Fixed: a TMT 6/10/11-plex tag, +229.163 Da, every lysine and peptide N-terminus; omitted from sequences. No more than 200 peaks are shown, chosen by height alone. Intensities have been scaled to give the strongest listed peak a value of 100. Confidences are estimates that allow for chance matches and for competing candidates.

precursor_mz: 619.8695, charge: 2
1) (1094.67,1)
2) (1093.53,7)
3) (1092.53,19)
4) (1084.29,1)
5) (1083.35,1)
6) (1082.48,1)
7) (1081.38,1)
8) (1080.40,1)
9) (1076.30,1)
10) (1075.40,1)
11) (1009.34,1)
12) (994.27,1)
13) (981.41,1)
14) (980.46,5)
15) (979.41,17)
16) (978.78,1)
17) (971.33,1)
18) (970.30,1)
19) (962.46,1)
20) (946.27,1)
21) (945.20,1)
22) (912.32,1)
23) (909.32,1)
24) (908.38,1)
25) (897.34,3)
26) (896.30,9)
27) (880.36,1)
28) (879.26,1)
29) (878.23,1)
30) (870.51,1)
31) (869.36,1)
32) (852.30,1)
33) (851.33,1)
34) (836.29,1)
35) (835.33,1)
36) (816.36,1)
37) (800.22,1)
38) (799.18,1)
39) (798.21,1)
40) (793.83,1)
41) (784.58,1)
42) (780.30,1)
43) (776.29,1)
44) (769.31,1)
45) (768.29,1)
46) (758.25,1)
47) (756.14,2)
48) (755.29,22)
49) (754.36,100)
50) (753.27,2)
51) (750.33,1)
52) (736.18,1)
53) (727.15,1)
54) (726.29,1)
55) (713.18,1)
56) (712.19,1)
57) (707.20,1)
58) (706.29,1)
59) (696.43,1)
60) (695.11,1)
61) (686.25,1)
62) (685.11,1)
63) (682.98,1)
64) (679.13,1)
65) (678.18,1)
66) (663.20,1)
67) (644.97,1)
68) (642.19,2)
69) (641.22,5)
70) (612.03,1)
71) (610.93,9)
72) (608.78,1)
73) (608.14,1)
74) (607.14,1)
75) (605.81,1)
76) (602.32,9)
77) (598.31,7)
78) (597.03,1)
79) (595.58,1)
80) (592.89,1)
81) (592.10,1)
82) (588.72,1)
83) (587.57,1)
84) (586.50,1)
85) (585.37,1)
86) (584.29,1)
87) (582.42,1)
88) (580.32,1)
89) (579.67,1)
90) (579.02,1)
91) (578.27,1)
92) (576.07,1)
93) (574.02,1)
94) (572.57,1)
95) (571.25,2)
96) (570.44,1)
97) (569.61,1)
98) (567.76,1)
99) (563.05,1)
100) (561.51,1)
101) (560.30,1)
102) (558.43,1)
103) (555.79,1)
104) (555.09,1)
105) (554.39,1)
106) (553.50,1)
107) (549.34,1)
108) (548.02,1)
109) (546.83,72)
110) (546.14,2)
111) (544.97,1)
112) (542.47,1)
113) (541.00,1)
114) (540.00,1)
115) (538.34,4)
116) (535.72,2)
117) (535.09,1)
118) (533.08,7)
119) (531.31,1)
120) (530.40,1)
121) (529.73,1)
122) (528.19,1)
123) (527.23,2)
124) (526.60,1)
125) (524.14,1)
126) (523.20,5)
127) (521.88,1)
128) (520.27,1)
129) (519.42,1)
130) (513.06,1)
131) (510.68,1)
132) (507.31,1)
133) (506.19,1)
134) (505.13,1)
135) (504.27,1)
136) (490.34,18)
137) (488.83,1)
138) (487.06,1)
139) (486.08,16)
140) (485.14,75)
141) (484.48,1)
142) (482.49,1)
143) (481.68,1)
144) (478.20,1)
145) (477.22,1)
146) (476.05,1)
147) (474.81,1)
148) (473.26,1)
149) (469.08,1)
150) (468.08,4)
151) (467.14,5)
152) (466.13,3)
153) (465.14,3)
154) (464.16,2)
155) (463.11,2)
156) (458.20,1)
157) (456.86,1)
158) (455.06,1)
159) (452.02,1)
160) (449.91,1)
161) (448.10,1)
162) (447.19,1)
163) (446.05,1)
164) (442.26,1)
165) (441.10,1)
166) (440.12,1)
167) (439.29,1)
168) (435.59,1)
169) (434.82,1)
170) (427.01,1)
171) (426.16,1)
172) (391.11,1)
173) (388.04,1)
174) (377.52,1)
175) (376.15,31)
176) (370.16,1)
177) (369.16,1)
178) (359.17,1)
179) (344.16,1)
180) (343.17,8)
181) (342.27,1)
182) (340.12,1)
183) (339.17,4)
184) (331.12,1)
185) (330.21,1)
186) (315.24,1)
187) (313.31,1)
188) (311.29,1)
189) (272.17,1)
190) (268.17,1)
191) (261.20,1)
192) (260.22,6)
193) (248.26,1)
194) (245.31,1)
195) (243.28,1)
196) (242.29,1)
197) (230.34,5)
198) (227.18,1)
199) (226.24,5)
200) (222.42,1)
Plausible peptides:
1. LPSNLPQLQ (confidence 0.99)
Modifications: only the fixed ones
Bonds covered: 5 of 8
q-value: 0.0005
Source protein: Protein SDA1 homolog (SDAD1, Q9NVU7)
Position in protein: 9-17
Taxon: Homo sapiens
Precursor neutral mass: 1237.724 Da
Cleavage: one end was not made by the enzyme
Annotation:
260.22,y2
343.17,b1
467.14,y4-H2O
485.14,y4
486.08,y4 iso1
598.31,y5
610.93,precursor-H2O²⁺
641.22,b4
642.19,b4 iso1
754.36,b5
755.29,b5 iso1
896.30,y8
897.34,y8 iso1
979.41,b7
980.46,b7 iso1
1092.53,b8
1093.53,b8 iso1

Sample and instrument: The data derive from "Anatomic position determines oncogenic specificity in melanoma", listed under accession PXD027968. The sample is from Homo sapiens. Conditions of this sample: strain: WM3918; material: melanoma cells; genotype: CRKL overexpression; extract: anti-V5 immunoprecipitation; multiplexed groups: V5-tagged CRKL bait (6 replicates) and untagged CRKL control (5 replicates). Digestion: trypsin. Mass spectrometer Orbitrap Fusion Lumos, fragmentation CID. Expect fragment mass errors of up to 0.5 m/z.